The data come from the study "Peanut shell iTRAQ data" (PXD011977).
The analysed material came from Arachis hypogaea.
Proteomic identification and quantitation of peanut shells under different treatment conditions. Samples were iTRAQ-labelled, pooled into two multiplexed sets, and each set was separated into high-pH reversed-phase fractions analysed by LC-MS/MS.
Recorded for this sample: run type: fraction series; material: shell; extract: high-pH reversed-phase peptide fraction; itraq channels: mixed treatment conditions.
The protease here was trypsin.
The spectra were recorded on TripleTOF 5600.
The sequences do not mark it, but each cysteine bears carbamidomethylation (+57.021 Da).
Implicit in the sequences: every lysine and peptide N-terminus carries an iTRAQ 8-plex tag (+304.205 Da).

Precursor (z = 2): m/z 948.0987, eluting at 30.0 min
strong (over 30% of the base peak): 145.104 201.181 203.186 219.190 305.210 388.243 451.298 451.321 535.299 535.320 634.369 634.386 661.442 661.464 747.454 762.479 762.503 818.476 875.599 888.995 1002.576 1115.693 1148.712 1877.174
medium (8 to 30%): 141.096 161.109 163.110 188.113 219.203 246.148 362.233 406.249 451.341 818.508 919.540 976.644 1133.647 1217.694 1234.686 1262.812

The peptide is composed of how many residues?
The peptide has 12 residues.

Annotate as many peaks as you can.
451.321,y1
661.464,y3
762.503,y4
875.599,y5
976.644,y6
1148.712,y8
535.299,b2
634.369,b3
747.454,b4
818.508,b5
919.540,b6
1002.576,b7-H2O

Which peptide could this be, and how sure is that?
TEVLATTITPLK
Confidence: 99%

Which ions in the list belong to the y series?
y1, y3, y4, y5, y6 and y8.